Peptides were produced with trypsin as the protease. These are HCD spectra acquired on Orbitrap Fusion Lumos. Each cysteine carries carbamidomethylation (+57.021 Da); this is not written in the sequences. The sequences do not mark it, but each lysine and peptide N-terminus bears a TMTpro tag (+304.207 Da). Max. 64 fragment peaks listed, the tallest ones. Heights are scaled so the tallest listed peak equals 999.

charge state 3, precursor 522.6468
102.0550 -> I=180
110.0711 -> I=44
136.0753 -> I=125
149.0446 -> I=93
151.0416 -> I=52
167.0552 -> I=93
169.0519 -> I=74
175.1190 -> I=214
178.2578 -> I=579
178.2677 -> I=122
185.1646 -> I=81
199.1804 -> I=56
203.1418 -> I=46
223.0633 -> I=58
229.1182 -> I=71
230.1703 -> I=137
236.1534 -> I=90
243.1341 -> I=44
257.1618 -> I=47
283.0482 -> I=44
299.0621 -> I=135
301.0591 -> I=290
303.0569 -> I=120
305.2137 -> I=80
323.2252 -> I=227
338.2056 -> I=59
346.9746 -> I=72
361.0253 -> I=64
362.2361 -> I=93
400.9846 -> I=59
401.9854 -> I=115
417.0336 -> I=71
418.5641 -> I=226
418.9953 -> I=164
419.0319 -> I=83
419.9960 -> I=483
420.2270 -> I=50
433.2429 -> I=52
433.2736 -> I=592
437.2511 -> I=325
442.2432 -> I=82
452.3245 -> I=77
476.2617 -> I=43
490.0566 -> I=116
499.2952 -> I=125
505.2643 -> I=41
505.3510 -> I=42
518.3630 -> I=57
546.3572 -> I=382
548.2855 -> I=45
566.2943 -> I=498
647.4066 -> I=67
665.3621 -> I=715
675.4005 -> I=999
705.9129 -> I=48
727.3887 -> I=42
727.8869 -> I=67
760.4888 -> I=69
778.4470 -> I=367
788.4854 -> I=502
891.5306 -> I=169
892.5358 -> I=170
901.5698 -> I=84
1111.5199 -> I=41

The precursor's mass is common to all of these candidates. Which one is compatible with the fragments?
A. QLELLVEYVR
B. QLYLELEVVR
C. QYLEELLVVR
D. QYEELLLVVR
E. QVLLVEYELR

A - QLELLVEYVR.

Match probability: 0.99
Peak assignments:
ion	m/z
Imm-E	102.0550
Imm-Y	136.0753
y1	175.1190
int(VE)	229.1182
int(LE)	243.1341
y2-NH3	257.1618
cleaved tag	305.2137
y3-NH3	420.2270
b1	433.2736
y3	437.2511
int(LVEY)	505.2643
a2	518.3630
b2	546.3572
y4-H2O	548.2855
y4	566.2943
a3	647.4066
y5	665.3621
b3	675.4005
a4	760.4888
y6	778.4470
b4	788.4854
y7	891.5306
y7 isotope	892.5358
b5	901.5698